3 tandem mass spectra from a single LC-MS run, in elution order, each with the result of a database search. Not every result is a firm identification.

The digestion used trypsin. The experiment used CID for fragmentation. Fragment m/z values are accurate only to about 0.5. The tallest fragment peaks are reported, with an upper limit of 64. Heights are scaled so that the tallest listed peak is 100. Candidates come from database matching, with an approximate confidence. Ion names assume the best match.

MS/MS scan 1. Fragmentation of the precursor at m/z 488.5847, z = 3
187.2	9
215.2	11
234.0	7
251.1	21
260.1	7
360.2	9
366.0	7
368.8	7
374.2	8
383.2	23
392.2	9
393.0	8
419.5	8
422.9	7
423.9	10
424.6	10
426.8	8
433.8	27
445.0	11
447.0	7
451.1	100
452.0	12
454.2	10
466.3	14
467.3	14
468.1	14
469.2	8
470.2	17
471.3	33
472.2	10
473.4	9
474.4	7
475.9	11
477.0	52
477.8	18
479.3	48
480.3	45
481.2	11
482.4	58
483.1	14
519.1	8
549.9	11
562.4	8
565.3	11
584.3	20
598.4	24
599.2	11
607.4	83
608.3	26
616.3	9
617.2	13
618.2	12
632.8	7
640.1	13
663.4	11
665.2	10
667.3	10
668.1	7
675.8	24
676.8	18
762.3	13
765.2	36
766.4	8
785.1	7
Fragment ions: 598.4 is y4 | 549.9 is y8(2+) | 607.4 is y9(2+) | 675.8 is y10(2+) | 451.1 is y10(3+) | 251.1 is b2 | 366.0 is b3 | 765.2 is b6 | 383.2 is b6(2+) | 433.8 is b7(2+) | 766.4 is b6 13C
Potential peptides:
1. LHDRNETLFYR: 85%
Mods: none; Calculated mass: 1462.7317 Da; Intensity explained: 33%; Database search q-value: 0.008

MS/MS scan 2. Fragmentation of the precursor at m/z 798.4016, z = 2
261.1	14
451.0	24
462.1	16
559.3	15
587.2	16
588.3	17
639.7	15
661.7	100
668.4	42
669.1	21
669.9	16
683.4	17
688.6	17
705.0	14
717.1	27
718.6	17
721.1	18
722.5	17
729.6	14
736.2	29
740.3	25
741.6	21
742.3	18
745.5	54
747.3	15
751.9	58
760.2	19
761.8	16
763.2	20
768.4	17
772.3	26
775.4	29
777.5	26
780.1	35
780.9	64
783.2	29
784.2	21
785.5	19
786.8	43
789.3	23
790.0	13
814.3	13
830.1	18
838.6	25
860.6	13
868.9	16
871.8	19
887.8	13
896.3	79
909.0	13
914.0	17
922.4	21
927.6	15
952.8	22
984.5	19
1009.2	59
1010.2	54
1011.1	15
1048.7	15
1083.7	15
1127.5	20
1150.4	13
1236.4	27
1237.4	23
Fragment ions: 736.2 is y6 | 922.4 is y7 | 1009.2 is y8 | 1236.4 is y11 | 668.4 is y12(2+) | 261.1 is b2 | 587.2 is b6 | 559.3 is a6 | 789.3 is p-H2O(2+) | 1237.4 is y11 13C
Potential peptides:
1. LFVGGISWETTEEK: 45%

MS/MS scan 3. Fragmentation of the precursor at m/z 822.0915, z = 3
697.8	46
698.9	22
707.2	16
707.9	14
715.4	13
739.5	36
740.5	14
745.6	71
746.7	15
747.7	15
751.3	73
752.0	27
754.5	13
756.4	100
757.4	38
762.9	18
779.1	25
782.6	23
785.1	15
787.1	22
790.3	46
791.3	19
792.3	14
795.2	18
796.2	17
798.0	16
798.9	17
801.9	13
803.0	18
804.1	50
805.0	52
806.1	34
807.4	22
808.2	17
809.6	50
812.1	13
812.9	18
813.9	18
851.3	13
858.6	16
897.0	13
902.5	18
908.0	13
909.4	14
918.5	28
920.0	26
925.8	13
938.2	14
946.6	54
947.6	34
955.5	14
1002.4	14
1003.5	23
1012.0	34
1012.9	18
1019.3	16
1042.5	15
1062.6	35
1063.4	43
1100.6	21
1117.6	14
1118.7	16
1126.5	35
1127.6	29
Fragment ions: 946.6 is y17(2+) | 1012.0 is y18(2+) | 1062.6 is y19(2+) | 1126.5 is y20(2+) | 851.3 is b7 | 756.4 is b13(2+) | 807.4 is y15(2+) or b14(2+)
Potential peptides:
1. LVQTMDYSVIVFDTAPTGHTLR: 50%